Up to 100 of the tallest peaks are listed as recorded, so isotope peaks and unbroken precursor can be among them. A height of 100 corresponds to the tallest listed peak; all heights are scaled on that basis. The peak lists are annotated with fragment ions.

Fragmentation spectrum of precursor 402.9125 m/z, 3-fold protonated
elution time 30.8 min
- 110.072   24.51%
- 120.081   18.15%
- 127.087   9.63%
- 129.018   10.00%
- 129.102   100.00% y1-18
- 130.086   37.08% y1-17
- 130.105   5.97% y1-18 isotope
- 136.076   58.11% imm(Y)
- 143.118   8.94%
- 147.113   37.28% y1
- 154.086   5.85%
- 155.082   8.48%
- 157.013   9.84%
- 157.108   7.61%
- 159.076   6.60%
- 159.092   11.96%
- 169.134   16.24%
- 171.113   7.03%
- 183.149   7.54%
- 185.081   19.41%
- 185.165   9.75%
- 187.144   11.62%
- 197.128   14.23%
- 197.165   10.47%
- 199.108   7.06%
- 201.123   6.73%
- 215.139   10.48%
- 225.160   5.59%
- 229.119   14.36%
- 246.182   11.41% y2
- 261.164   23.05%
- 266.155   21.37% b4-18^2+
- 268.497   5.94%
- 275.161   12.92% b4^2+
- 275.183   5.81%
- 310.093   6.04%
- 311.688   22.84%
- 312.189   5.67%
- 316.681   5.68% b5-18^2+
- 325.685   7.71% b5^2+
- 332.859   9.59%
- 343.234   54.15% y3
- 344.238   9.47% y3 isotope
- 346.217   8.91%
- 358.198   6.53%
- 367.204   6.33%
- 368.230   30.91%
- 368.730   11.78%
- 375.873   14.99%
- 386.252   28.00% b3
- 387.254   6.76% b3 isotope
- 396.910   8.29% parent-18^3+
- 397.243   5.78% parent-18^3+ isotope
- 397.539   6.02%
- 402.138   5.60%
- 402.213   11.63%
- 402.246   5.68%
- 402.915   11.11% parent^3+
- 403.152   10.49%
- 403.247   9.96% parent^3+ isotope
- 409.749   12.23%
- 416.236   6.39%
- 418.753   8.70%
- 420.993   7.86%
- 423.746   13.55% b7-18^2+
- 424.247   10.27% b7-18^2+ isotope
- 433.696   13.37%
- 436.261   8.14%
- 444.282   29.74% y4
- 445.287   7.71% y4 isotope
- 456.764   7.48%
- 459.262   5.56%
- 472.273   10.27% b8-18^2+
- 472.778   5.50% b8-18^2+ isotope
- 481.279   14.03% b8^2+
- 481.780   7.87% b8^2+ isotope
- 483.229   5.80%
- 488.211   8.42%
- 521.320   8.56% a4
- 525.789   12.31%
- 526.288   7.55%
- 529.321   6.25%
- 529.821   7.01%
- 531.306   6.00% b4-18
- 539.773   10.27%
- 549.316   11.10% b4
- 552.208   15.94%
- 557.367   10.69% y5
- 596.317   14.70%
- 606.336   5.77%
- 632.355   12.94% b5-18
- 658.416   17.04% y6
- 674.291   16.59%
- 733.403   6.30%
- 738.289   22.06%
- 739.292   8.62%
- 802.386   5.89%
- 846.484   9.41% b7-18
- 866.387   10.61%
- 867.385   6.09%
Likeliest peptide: RTKYTITPVK (99%)
PTMs: none | Elemental formula: C55H95N15O15 | Calculated mass: 1205.7132 Da | Precursor mass error: +2.0 ppm | Backbone bonds with an ion: 7 of 9 | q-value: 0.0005 | Species: Homo sapiens | Precursor neutral mass: 1205.716 Da

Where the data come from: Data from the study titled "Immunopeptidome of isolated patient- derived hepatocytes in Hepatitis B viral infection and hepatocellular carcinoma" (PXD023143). Sample organism: Homo sapiens. Recorded for this sample: extract: HLA-I bound peptides (immunoprecipitation). The experiment did not involve protease digestion of the sample. Fragmentation: HCD; instrument: Orbitrap Fusion Lumos.